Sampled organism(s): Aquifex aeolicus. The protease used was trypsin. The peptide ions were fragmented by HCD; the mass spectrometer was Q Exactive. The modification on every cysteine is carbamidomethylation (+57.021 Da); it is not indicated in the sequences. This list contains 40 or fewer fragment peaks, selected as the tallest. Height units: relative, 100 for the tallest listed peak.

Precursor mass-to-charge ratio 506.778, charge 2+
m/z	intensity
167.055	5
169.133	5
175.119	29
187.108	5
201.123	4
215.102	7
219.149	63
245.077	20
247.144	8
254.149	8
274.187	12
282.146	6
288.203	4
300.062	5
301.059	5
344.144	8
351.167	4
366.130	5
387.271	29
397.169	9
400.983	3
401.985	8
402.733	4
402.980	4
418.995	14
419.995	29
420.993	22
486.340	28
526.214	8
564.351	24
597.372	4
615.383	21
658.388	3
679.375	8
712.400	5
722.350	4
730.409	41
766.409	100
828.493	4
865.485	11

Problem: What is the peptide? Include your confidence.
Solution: FVSDYLLR
Estimated confidence: 0.99
Close rivals: none in contention

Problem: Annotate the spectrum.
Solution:
  175.119 y1
  187.108 internal VS
  219.149 a2
  247.144 b2
  288.203 y2
  366.130 internal SDY
  564.351 y4
  679.375 y5
  766.409 y6
  865.485 y7